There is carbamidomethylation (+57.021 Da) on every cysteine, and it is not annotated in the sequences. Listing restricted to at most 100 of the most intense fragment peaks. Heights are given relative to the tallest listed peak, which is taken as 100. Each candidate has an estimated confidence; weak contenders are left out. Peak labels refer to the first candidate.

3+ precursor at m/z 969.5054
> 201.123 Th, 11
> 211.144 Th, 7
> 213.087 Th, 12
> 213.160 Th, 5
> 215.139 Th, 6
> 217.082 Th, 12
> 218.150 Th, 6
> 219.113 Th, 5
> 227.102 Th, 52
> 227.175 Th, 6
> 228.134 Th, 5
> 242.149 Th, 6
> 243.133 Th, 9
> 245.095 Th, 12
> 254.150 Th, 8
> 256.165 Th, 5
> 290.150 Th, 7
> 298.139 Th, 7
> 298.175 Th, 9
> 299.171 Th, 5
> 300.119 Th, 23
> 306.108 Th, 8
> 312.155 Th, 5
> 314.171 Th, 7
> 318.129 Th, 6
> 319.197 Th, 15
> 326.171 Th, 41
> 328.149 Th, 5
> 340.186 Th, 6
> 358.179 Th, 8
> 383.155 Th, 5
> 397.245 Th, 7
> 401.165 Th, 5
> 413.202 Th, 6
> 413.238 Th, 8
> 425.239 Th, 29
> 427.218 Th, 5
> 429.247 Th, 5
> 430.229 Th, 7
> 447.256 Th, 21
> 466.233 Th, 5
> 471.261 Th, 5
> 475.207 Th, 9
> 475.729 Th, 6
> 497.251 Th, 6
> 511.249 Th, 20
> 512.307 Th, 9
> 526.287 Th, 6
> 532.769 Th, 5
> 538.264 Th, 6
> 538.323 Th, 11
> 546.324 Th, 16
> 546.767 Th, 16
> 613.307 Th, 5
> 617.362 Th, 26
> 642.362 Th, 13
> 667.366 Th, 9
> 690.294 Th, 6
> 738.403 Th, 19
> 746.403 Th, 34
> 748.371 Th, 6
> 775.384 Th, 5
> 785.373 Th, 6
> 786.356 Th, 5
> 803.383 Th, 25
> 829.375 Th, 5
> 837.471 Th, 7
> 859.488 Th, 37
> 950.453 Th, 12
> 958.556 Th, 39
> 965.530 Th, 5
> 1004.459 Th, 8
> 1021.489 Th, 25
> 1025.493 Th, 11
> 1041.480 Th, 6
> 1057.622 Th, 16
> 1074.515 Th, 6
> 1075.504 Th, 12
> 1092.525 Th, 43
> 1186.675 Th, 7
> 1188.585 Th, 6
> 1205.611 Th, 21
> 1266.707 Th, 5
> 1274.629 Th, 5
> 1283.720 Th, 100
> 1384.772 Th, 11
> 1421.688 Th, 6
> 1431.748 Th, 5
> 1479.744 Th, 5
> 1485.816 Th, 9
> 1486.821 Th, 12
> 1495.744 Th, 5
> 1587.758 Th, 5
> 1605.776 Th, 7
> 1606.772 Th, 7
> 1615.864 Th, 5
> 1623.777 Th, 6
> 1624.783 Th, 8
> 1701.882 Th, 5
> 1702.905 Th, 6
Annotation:
y(2) 218.15
y(3) 319.20
y(4) 447.26
y(5) 546.32
y(6) 617.36
y(7) 746.40
y(8) 859.49
y(9) 958.56
y(10) 1057.62
y(11) 1186.68
y(12) 1283.72
y(12)(2+) 642.36
y(13) 1384.77
y(14) 1485.82
y(16) 1701.88
b(3) 475.21
b(6) 690.29
b(7) 803.38
b(8) 950.45
b(8)(2+) 475.73
b(9) 1021.49
b(9)(2+) 511.25
b(10) 1092.53
b(10)(2+) 546.77
b(11) 1205.61
b(13) 1421.69
b(15) 1623.78
y(2)-NH3 201.12
y(4)-H2O 429.25
y(4)-NH3 430.23
b(7)-H2O 785.37
b(10)-H2O 1074.52
b(12)-H2O 1274.63
b(15)-H2O 1605.78
a(7) 775.38
int VI 213.16
int IE-CO 215.14
int SE 217.08
int FA 219.11
int PE 227.10
int VQ 228.13
int IE 243.13
int AAL 256.17
int FAA 290.15
int AVQ 299.17
int SET-H2O 300.12
int IEA 314.17
int SET 318.13
int PEV 326.17
int TPE 328.15
int VIEA 413.24
int PEVV 425.24
int TPEV 427.22
int PEVVI 538.32
int PEVVIE 667.37
y(14)+i 1486.82
b(15)-H2O+i 1606.77
b(15)+i 1624.78
Peptide call: W[Trp->Kynurenin]FHTGGIFAALSETTPEVVIEAVQTAK (confidence 0.85)
PTMs: oxidation to kynurenine on W1; Theoretical neutral mass: 2905.4862 Da; Explained intensity: 75%; Backbone bonds with an ion: 20 of 26; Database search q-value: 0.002; Residues the ladder does not order: W1-H3, T4-G6, S12-E13, A26-K27

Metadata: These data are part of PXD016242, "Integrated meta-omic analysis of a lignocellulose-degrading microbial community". A cellulose-degrading, methane-producing microbial consortium (SEM1b) enriched from a biogas reactor was grown on spruce cellulose and sampled over its life cycle at eight time points in triplicate flasks. Metaproteomics, with metatranscriptomics and metabolomics, was used to estimate absolute protein and RNA levels and protein-to-RNA ratios per population over time. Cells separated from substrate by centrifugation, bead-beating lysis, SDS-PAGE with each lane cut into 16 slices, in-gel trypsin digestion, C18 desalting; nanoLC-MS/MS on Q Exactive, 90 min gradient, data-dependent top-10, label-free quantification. Sample conditions: organism: SEM1b microbial consortium (Ruminiclostridium thermocellum, Coprothermobacter proteolyticus, Methanothermobacter thermautotrophicus and others); material: cells from culture; medium: spruce cellulose medium; time: 13 h. Digestion was done with trypsin. The spectra come from Q Exactive, and fragmentation was by HCD.